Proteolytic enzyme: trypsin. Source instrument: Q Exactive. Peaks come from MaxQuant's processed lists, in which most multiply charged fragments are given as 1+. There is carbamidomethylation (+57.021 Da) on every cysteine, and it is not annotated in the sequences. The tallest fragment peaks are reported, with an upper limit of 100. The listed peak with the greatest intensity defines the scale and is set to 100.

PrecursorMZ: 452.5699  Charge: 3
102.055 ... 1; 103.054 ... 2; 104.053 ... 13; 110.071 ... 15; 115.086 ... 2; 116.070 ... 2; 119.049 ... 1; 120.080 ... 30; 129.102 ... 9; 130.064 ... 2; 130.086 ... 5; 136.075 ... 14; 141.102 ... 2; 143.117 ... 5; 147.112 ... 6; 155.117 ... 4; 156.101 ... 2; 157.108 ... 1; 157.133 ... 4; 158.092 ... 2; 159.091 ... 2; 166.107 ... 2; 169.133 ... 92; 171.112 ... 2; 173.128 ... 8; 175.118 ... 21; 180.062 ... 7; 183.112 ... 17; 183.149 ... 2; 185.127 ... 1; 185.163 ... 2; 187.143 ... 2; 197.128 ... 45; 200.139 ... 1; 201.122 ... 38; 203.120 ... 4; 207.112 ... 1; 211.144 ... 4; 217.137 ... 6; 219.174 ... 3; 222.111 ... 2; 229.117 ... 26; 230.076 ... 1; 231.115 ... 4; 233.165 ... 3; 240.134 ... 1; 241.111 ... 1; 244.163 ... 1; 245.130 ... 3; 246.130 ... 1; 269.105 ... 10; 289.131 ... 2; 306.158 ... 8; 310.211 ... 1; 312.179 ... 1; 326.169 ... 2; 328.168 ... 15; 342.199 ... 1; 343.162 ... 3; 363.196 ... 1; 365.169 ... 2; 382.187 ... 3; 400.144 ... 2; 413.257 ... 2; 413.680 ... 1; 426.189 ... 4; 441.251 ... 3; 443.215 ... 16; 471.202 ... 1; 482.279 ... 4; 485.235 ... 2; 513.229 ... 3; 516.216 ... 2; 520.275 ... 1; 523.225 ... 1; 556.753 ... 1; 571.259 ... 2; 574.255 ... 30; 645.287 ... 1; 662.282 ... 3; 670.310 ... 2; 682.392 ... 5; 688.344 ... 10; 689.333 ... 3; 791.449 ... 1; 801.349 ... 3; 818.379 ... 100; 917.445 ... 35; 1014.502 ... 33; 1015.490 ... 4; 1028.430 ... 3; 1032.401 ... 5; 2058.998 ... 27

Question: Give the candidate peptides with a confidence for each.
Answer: LDIPVMLMHMR
Confidence: confident, 99%

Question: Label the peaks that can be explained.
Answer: 175.118: y1, 306.158: y2, 443.215: y3, 222.111: y3^2+, 574.255: y4, 818.379: y6, 917.445: y7, 1014.502: y8, 229.117: b2, 342.199: b3, 157.108: y1-18, 158.092: y1-17, 289.131: y2-17, 426.189: y3-17, 670.310: y5-17, 801.349: y6-17, 201.122: a2, 169.133: internal-PV-28, 183.149: internal-IP-28, 197.128: internal-PV, 203.120: internal-VM-28, 211.144: internal-IP, 217.137: internal-ML-28, 231.115: internal-VM, 241.111: internal-MH-28, 245.130: internal-ML, 269.105: internal-MH, 310.211: internal-IPV, 326.169: internal-DIP, 328.168: internal-PVM, 382.187: internal-LMH, 400.144: internal-MHM, 441.251: internal-IPVM, 513.229: internal-MLMH, 104.053: M immonium, 110.071: H immonium

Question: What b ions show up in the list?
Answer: b2 and b3.

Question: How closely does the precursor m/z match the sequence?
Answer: Error in ppm: -3.3 (calculated m/z 452.5714).